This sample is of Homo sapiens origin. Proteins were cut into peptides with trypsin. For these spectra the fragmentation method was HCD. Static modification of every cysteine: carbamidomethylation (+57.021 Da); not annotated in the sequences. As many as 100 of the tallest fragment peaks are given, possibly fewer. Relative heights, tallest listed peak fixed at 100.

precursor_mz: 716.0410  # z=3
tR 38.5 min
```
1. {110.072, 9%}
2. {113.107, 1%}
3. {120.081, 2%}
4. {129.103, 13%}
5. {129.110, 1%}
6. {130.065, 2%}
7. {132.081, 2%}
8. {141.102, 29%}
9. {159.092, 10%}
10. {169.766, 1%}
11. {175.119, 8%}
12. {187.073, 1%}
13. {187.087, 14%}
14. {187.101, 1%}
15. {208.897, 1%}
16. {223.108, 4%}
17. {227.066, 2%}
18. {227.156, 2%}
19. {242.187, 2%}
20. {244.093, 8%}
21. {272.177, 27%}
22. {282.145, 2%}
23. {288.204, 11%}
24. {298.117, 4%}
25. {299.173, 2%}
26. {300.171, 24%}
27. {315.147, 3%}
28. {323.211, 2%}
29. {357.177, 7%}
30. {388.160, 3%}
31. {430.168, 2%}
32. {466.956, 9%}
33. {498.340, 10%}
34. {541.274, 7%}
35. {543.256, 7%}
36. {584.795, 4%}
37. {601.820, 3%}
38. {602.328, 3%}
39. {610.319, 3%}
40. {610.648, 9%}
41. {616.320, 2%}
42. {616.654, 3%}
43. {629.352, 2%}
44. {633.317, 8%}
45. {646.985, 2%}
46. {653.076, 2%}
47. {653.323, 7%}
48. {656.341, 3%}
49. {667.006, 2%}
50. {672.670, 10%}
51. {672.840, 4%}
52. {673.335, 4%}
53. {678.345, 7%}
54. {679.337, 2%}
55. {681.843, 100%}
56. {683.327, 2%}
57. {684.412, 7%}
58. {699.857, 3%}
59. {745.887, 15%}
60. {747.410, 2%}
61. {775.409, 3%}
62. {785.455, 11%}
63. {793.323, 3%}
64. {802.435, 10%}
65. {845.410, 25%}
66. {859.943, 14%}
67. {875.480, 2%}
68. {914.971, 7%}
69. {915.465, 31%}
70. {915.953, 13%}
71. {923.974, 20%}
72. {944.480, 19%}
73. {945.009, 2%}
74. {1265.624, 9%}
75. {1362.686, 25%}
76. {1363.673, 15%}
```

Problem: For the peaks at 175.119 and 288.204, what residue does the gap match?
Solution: Here the gap is 113.085, a match for leucine or isoleucine (L/I) with its residue mass of 113.084.

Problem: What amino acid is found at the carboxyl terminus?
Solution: That is arginine (R).

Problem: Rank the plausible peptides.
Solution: LWQDLKPPSHVENGQELR (99%)

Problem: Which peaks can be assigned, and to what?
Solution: 110.072: imm. H, 159.092: imm. W, 175.119: y1, 242.187: LK internal, 244.093: QD internal, 272.177: a2, 282.145: PPS internal, 288.204: y2, 300.171: b2, 315.147: WQ internal, 323.211: KPP internal, 357.177: QDL internal, 541.274: y9^2, 543.256: b4, 584.795: y10^2, 601.820: b10^2, 602.328: y5, 616.320: y16^3, 616.654: y16^3 isotope, 633.317: y11^2, 656.341: b5, 672.840: y12-H2O^2, 673.335: y12-NH3^2, 678.345: y17^3, 681.843: y12^2, 745.887: y13^2, 802.435: y14^2, 845.410: y7, 859.943: y15^2, 914.971: y16-H2O^2, 915.465: y16-NH3^2, 923.974: y16^2, 944.480: y8, 1265.624: y11, 1362.686: y12